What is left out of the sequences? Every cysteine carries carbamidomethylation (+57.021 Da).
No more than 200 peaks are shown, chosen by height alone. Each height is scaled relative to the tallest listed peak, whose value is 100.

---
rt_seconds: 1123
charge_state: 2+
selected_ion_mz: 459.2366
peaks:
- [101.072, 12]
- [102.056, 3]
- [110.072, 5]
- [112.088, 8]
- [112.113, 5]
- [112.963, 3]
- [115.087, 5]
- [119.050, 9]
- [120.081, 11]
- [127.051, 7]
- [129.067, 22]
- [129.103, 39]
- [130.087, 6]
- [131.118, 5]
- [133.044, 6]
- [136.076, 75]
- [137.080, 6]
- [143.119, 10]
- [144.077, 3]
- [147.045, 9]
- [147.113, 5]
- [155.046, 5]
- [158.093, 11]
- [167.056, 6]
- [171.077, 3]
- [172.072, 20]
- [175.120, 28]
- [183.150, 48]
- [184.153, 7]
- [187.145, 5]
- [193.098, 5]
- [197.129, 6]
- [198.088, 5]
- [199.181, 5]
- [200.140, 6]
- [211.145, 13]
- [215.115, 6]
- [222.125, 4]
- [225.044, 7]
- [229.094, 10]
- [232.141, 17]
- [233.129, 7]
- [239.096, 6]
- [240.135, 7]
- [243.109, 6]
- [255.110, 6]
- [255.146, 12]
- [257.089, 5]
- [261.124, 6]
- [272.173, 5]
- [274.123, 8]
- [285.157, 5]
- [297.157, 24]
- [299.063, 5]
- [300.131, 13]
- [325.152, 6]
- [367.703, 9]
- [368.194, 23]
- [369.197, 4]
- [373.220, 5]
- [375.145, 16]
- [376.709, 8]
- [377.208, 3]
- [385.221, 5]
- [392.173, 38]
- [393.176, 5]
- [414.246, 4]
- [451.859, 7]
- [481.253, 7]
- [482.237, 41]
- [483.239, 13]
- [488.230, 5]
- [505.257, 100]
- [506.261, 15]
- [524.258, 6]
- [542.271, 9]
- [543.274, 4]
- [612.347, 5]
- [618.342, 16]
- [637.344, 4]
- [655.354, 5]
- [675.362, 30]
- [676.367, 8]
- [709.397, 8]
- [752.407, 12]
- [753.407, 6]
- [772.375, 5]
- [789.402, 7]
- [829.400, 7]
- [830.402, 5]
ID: AGNGILCGR
Posterior probability: 0.99
Modified residues: only the fixed ones
Molecular formula: C36H64N14O12S
Calculated mass: 916.4549 Da
Error: +4.1 ppm
Share of listed intensity explained: 39%
Backbone bonds with an ion: 7 of 8
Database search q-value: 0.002
Protein's organism: Homo sapiens
Specificity: one end was not made by the enzyme
Order not fixed by the main ion series: A1-G2
Ion assignments:
  175.120 y1
  232.141 y2
  392.173 y3
  505.257 y4
  618.342 y5
  675.362 y6
  789.402 y7
  129.067 b2
  243.109 b3
  300.131 b4
  158.093 y1-NH3
  375.145 y3-NH3
  488.230 y4-NH3
  772.375 y7-NH3
  829.400 y8-NH3
  101.072 a2
  215.115 a3
  229.094 internal GNG
  285.157 internal NGI
  112.088 imm. R-NH3
  133.044 imm. C(cam)
  393.176 y3 iso1
  506.261 y4 iso1
  676.367 y6 iso1
  830.402 y8-NH3 iso1

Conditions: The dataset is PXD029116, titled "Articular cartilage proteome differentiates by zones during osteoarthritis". Sample species: Homo sapiens. The sample: material: articular cartilage; extract: deep zone. Proteins were cut into peptides with trypsin. The spectra were recorded on Q Exactive.